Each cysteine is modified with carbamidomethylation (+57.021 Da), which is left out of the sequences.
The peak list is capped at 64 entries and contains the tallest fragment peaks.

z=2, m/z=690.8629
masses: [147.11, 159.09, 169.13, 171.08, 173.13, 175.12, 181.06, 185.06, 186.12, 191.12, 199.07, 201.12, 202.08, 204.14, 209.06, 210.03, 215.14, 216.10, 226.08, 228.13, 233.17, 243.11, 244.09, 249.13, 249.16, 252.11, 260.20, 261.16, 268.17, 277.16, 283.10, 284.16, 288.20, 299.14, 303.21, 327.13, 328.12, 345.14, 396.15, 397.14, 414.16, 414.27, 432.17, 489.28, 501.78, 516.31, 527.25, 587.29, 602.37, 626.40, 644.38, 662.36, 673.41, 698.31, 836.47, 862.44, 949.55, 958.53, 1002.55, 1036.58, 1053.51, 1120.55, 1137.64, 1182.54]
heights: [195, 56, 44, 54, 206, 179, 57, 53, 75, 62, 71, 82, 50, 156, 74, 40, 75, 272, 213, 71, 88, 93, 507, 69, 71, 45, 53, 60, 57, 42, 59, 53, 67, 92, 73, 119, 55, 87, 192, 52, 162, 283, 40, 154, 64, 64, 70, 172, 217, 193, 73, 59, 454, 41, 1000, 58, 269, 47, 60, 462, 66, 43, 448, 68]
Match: NETSIYAISNIR
Confidence: 99%
PTMs: none | Chemical formula: C59H97N17O21 | Matched intensity: 62% | Backbone bonds with an ion: 9 of 11 | Precursor neutral mass: 1379.711 Da | Residues the ladder does not order: N1-E2, S9-N10
Fragment ions:
int(SI-CO)	173.13
y1	175.12
int(SI)	201.12
int(SN)	202.08
a2	216.10
b2-H2O	226.08
int(NI)	228.13
b2	244.09
int(IY-CO)	249.16
int(IY)	277.16
y2	288.20
b3-H2O	327.13
b3-NH3	328.12
b3	345.14
b4-H2O	414.16
b4	432.17
y4	489.28
b5-H2O	527.25
y5	602.37
y6	673.41
y7	836.47
y8	949.55
y9	1036.58
y10	1137.64

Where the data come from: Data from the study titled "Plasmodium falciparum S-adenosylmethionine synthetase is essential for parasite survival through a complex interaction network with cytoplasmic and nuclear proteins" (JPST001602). The sample: organism: Plasmodium falciparum; strain: NF54; extract: streptavidin pull-down of biotinylated proteins; method: nanoLC-MS/MS Orbitrap Exploris 480 DDA positive mode. Proteolysis was carried out with trypsin. Precursor fragmentation: HCD.